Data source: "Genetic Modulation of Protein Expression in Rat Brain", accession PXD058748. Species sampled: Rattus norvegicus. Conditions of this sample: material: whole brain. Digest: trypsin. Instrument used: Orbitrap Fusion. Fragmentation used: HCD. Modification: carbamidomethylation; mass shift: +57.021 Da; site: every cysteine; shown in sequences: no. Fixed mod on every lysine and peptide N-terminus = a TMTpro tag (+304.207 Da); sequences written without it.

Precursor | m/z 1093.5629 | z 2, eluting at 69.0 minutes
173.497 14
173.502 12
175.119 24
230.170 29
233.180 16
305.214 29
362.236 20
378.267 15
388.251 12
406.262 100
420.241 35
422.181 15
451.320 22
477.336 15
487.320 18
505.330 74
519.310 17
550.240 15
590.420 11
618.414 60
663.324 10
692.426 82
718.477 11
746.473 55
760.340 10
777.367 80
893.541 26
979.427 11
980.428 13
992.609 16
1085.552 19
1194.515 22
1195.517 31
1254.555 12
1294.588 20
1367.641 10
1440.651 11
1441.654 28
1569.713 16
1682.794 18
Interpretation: TVLQFVSQSDNIQSCR
Estimated confidence: 99%
Modified residues: only the fixed ones
Chemical formula: C86[13C]7H153N25[15N]2O31S
Intensity explained: 64%
Bonds covered: 12 of 15
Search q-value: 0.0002
Species: Rattus norvegicus
Peak assignments:
173.497 14 ?
173.502 12 ?
175.119 24 y1
230.170 29 ?
233.180 16 ?
305.214 29 intact tag
362.236 20 ?
378.267 15 a1
388.251 12 ?
406.262 100 b1
420.241 35 ?
422.181 15 y3
451.320 22 ?
477.336 15 a2
487.320 18 b2-H2O
505.330 74 b2
519.310 17 ?
550.240 15 y4
590.420 11 a3
618.414 60 b3
663.324 10 y5
692.426 82 ?
718.477 11 a4
746.473 55 b4
760.340 10 y6-NH3
777.367 80 y6
893.541 26 b5
979.427 11 y8
980.428 13 y8 isotope
992.609 16 b6
1085.552 19 ?
1194.515 22 y10
1195.517 31 y10 isotope
1254.555 12 ?
1294.588 20 ?
1367.641 10 ?
1440.651 11 y12
1441.654 28 ?
1569.713 16 ?
1682.794 18 ?